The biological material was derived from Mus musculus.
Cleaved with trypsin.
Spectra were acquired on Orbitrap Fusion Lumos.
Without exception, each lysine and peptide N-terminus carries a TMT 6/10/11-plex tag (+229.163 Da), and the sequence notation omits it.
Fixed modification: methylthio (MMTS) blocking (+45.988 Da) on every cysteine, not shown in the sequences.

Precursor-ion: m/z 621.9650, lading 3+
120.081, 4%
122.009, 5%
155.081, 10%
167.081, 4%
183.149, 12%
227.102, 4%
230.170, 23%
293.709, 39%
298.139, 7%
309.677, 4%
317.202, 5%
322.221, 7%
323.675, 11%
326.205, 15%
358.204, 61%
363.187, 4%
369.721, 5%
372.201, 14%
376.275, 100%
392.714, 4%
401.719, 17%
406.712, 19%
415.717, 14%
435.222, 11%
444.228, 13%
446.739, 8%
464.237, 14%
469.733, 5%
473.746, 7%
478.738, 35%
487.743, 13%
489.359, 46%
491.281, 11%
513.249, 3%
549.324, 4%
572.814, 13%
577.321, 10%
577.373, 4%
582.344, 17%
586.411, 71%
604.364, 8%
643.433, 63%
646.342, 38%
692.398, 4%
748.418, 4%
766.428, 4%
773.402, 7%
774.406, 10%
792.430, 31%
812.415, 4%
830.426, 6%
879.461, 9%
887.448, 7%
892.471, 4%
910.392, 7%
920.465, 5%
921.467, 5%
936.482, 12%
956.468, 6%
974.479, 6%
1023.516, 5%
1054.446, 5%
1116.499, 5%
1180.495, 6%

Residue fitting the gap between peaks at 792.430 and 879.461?
Taking the difference yields 87.031, in agreement with serine (S), residue mass 87.032.

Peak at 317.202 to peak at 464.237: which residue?
Subtraction gives 147.035, which matches the residue mass of methionine (M) with oxidation (147.035).

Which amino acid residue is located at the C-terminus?
K (lysine).

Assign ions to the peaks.
376.275 → y1 +K
489.359 → y2 +I
586.411 → y3 +P
293.709 → y3^2+
643.433 → y4 +G
322.221 → y4^2+
792.430 → y5 +C
879.461 → y6 +S
936.482 → y7 +G
1023.516 → y8 +S
317.202 → b1 +S
464.237 → b2 +M(ox)
577.321 → b3 +L
646.342 → b4-H3PO4
830.426 → b6-H3PO4
910.392 → b6-H2O
887.448 → b7-H3PO4
974.479 → b8-H3PO4
1054.446 → b8-H2O
1180.495 → b10-H3PO4
549.324 → a3
155.081 → internal GP
230.170 → cleaved tag

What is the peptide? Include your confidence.
SM(ox)LS(ph)PSGSCGPIK (prob. 0.99)